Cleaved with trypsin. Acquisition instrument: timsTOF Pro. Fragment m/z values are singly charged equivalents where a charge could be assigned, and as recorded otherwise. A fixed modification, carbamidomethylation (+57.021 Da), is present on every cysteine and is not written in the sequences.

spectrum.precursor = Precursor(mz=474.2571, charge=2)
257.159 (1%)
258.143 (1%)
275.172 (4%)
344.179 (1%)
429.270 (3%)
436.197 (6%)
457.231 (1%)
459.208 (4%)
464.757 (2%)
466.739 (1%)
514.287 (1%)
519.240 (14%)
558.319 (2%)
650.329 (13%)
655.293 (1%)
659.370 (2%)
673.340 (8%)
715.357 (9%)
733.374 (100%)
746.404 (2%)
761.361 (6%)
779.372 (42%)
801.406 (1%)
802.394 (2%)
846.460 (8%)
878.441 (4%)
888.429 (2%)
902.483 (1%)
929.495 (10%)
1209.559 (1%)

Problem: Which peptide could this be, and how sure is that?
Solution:
  TIK[hydroxyisobutyryl]EDQK - 90%

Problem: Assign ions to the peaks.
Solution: 275.172: y(2), 519.240: y(4), 733.374: y(5), 846.460: y(6), 429.270: b(3), 558.319: b(4), 673.340: b(5), 801.406: b(6), 257.159: y(2)-H2O, 258.143: y(2)-NH3, 715.357: y(5)-H2O, 344.179: int K[hydroxyisobutyryl]E, 459.208: int K[hydroxyisobutyryl]ED

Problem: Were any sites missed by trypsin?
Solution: Zero missed sites.

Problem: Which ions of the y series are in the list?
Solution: y2, y4, y5 and y6.

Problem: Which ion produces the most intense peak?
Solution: Assignment for m/z 733.374: y(5), i.e. the last 5 residues (KEDQK), charge 1+.

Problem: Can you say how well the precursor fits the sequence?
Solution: The error is +2.7 ppm, given a calculated m/z of 474.2558.